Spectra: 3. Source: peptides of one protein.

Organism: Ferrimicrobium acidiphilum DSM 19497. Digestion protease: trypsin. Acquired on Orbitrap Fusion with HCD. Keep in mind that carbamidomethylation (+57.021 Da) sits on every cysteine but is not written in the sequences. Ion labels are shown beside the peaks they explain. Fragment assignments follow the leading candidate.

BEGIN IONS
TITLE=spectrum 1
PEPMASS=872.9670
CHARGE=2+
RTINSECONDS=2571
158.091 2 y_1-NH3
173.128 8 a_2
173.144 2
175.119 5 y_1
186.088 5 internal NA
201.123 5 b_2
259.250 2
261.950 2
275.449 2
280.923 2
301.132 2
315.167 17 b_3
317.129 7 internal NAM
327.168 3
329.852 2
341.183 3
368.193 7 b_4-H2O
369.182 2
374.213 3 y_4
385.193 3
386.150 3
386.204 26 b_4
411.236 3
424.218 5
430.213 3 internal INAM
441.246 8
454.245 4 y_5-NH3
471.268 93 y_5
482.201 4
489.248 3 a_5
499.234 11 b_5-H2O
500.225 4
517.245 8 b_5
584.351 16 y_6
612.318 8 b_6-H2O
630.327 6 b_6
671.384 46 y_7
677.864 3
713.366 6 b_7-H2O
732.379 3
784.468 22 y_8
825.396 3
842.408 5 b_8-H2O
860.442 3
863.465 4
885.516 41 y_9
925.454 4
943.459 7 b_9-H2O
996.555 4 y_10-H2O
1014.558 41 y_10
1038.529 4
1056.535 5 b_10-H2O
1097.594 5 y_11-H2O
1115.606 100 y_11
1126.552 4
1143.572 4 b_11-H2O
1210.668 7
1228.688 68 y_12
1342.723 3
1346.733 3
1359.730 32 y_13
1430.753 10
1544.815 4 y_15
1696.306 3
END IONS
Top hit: SINAMLTETISIPGAAR
ID confidence: 99%

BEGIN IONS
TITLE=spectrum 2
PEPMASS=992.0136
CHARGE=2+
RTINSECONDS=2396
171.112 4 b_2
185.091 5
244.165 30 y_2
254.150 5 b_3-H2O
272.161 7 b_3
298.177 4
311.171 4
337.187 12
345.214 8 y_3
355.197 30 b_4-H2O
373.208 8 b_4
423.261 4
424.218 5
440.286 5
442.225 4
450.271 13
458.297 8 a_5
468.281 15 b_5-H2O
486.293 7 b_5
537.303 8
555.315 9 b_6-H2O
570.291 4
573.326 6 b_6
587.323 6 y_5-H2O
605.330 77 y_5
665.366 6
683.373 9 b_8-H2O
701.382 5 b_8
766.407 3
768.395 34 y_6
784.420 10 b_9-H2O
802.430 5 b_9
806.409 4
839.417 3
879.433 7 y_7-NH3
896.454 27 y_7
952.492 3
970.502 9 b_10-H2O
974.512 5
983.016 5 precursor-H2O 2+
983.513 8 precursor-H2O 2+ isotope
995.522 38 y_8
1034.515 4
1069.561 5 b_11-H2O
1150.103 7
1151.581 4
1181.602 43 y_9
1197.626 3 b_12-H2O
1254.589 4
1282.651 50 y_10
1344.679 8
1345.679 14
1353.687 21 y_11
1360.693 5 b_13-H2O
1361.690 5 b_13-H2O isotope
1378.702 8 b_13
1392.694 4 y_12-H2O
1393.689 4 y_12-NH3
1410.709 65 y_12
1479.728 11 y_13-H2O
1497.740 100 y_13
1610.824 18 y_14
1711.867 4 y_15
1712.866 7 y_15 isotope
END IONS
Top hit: GLTTLSGATWVQYPYTPK
ID confidence: 99%

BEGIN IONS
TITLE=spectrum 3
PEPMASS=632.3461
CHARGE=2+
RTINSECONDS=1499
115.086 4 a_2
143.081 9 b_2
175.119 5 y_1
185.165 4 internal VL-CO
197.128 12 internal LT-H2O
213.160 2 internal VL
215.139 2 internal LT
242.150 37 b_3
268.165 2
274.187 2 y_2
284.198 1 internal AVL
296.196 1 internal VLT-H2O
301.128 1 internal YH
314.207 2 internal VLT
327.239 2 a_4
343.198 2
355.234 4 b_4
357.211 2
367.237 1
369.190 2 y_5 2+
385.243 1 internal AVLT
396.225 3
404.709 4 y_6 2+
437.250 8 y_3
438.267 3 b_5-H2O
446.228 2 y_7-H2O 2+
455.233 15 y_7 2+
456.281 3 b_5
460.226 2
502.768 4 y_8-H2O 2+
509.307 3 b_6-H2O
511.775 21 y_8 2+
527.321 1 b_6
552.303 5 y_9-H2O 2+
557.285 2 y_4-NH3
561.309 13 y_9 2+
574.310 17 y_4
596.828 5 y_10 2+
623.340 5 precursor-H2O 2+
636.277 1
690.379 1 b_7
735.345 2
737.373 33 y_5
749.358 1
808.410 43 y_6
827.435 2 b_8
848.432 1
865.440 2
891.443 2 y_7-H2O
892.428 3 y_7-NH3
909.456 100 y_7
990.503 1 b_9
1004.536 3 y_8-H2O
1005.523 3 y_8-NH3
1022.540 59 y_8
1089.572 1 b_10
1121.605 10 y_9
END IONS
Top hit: AAVLTAYHYVR
ID confidence: 99%

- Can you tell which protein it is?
  Lipoprotein LprG (FEAC_11590, A0A0D8FUR9).

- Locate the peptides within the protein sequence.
  AAVLTAYHYVR (42-52), SINAMLTETISIPGAAR (89-105), GLTTLSGATWVQYPYTPK (128-145).

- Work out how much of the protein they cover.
  46 of 305 residues (15%).